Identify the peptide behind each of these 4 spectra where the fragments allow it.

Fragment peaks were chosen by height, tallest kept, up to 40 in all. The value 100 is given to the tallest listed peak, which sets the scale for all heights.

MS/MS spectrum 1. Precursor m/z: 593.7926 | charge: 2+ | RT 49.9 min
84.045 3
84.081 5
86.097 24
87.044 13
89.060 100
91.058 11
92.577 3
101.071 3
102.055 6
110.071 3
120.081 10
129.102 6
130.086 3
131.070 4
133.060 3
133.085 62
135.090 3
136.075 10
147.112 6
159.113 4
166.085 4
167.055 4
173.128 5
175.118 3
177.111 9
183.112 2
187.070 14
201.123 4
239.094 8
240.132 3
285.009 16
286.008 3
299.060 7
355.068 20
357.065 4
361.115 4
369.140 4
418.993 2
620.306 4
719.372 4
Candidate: [-17.0265]-QAGEVVC[+57.0215]EAIK
Confidence in the match: 90%
Other possibilities: -
Peak annotations: y1 = 147.112; y5 = 620.306; y6 = 719.372; b4 = 369.140; y1-H2O = 129.102; y1-NH3 = 130.086; a1 = 84.045; imm K-NH3 = 84.081; imm L/I = 86.097; imm Q = 101.071; imm E = 102.055

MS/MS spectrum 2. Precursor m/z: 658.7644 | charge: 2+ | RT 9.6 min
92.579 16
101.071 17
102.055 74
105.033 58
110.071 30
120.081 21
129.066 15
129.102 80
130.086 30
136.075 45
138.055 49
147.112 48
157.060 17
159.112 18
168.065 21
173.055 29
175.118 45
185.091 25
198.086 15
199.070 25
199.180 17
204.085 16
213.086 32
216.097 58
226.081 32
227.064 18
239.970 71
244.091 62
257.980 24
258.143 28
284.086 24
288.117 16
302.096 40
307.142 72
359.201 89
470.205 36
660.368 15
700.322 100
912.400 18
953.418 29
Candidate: NEGQDATMYC[+57.0215]K
Confidence in the match: 90%
Other possibilities: -
Peak annotations: y1 = 147.112; y2 = 307.142; y3 = 470.205; b2 = 244.091; y1-H2O = 129.102; y1-NH3 = 130.086; b2-H2O = 226.081; b2-NH3 = 227.064; b3-NH3 = 284.086; a2 = 216.097; int. DAT = 288.117; imm Q = 101.071; imm E = 102.055; imm Y = 136.075

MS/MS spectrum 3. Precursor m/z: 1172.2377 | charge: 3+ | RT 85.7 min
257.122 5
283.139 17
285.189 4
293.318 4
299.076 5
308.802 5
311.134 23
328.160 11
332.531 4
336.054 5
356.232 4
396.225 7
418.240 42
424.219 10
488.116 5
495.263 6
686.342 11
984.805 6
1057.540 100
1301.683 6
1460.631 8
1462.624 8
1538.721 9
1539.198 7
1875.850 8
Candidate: QGAALASVGQLHLAWHEGLDQC[+57.0215]DPGWLADGSVR
Confidence in the match: 60%
Other possibilities: -
Peak annotations: y4 = 418.240; y10 = 1057.540; b3 = 257.122; b4 = 328.160; b4-NH3 = 311.134; b5-NH3 = 424.219

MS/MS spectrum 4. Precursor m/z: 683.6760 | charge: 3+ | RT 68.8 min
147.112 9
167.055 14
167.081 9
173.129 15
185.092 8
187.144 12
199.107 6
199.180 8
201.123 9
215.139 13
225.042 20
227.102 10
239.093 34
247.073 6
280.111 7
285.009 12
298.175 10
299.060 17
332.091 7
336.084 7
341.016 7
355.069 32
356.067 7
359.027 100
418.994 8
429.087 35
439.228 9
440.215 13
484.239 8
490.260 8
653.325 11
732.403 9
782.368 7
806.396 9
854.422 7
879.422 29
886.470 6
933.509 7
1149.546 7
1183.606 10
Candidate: ITHSPLTIC[+57.0215]FPEYTGANK
Confidence in the match: 90%
Other possibilities: -
Peak annotations: y1 = 147.112; y5 = 490.260; y6 = 653.325; y7 = 782.368; y8 = 879.422; y8(2+) = 440.215; b2 = 215.139; b4 = 439.228; b7-H2O = 732.403; a2 = 187.144; int. SPL = 298.175

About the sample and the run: Origin (species): Homo sapiens. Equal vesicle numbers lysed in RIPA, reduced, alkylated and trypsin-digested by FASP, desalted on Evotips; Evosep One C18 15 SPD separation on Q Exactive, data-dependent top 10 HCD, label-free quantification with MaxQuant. Digestion protease: trypsin. How were the spectra acquired? On Q Exactive, using HCD.